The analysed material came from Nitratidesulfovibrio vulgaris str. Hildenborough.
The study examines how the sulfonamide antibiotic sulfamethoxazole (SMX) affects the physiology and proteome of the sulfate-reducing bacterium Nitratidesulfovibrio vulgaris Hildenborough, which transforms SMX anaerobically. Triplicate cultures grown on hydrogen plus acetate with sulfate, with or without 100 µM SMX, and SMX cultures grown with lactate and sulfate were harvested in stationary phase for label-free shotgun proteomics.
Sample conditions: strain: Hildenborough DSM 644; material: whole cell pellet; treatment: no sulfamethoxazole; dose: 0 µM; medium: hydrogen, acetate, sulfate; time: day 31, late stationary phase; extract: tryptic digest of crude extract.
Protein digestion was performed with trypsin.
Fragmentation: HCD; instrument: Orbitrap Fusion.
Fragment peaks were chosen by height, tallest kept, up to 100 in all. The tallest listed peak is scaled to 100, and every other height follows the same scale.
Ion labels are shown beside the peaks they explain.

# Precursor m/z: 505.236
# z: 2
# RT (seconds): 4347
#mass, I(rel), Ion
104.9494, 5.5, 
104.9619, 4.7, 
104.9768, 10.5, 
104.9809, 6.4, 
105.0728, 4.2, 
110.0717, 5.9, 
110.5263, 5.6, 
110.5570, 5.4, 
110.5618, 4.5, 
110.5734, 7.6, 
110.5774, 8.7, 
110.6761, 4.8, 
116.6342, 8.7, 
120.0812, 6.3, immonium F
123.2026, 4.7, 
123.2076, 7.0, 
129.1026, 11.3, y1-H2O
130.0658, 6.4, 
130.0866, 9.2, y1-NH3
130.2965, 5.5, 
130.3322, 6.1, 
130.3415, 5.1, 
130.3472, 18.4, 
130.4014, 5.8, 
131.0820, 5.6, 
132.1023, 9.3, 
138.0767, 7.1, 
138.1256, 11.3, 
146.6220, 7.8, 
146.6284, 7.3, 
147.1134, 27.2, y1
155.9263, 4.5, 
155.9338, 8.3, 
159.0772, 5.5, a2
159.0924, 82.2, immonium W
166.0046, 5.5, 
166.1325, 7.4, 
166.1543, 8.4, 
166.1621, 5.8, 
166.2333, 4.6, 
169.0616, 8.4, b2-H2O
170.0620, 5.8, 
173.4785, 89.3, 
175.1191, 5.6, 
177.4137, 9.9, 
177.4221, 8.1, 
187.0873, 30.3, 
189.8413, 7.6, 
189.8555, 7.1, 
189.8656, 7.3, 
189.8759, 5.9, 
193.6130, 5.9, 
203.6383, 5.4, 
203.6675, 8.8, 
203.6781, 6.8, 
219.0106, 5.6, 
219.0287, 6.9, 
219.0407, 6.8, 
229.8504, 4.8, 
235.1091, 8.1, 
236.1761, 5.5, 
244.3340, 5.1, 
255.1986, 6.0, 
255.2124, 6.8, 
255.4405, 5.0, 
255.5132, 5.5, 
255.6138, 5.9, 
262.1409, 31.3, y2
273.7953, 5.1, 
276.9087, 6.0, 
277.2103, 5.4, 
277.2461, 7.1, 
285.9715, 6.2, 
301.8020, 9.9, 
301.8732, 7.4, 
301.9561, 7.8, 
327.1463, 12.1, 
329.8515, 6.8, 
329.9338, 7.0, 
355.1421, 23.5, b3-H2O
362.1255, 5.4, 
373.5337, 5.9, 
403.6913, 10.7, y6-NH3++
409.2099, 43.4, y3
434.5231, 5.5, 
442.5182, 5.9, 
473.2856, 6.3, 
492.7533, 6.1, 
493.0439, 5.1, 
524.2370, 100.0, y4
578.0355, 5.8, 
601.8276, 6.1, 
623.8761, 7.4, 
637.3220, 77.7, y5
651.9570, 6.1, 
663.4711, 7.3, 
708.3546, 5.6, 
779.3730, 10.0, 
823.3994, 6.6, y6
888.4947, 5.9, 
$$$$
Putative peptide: EGWLDFDK (confident, 99%)
PTMs: none; Molecular formula: C47H64N10O15; Monoisotopic mass: 1008.4553 Da; Matched intensity: 39%; Bonds covered: 6 of 7; Protein: Large ribosomal subunit protein uL1 (rplA, Q727D0); Residues: 106-113; Species: Nitratidesulfovibrio vulgaris; Order not shown by the fragments: E1-G2